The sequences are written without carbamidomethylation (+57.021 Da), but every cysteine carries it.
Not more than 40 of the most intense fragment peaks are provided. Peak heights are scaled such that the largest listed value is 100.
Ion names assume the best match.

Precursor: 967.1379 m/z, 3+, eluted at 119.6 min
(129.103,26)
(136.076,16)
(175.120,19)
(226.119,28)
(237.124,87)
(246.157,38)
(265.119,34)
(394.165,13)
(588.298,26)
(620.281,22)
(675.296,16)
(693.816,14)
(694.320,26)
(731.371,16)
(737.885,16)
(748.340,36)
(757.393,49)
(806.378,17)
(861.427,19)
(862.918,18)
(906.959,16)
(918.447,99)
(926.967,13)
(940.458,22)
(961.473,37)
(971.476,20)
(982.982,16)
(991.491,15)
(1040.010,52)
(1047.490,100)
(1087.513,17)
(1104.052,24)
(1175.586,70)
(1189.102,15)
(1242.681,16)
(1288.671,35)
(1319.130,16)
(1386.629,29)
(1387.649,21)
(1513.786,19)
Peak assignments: 175.120: y1, 246.157: y2, 620.281: y5, 748.340: y6, 861.427: y7, 918.447: y8, 1047.490: y9, 1175.586: y10, 588.298: y10++, 1288.671: y11, 1513.786: y13, 757.393: y13++, 906.959: y16++, 971.476: y17++, 1040.010: y18++, 1104.052: y19++, 1189.102: y21++, 265.119: b2, 394.165: b3, 1087.513: b9, 1386.629: b12, 693.816: b12++, 806.378: b14++, 862.918: b15++, 926.967: b16++, 991.491: b17++, 675.296: b6-H2O, 940.458: b8-H2O, 982.982: b17-NH3++, 1319.130: b23-NH3++, 237.124: a2, 961.473: precursor-NH3+++, 226.119: int. PQ, 136.076: immonium Y
Proposed sequence: TYEEGLKHEANNPQLKEGLQNMEAR [very strong, 99%]
Elemental formula: C122H195N37O43S; Precursor error: -0.4 ppm; Cleavages seen: 17 of 24; From protein: Stress-induced-phosphoprotein 1 (STIP1, P31948); Residues: 94-118; Species: Homo sapiens; Precursor neutral mass: 2898.392 Da

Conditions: The origin of the sample is Homo sapiens. The sample: material: cell line; strain: PEO1. Proteolysis was carried out with trypsin. The fragments were produced by HCD.